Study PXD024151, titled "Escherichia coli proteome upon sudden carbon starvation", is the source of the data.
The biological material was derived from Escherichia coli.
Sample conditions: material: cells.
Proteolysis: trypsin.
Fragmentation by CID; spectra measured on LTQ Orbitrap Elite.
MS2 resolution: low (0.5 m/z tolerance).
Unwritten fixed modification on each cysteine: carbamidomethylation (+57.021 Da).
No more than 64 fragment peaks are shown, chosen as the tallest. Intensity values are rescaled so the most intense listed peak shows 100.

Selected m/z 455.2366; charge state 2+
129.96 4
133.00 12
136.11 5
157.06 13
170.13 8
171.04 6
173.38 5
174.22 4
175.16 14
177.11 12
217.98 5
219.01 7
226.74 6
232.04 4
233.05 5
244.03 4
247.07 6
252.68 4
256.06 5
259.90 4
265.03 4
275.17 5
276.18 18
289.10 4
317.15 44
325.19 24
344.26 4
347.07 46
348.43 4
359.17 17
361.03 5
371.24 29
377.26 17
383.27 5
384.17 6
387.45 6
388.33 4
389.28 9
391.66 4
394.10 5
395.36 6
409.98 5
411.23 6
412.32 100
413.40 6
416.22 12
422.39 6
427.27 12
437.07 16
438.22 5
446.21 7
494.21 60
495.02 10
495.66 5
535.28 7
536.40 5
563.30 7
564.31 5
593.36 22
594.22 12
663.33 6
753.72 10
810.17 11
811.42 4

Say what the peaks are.
157.06 is b_2 | 175.16 is y_1 | 276.18 is y_2 | 289.10 is a_3 | 317.15 is b_3 | 347.07 is y_3 | 377.26 is y_6++ | 416.22 is b_4 | 494.21 is y_4 | 495.02 is y_4 M+1 | 535.28 is a_5 | 563.30 is b_5 | 593.36 is y_5 | 594.22 is y_5 M+1

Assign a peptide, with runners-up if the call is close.
VGCVFATR
Probability correct: 99%
Alternative assignments: none found

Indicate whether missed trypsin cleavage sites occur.
Missed cleavages: none.

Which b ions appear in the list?
b2, b3, b4 and b5.

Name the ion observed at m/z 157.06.
The ion b_2 gives the peak at m/z 157.06; it corresponds to the first 2 residues (VG), charge 1+.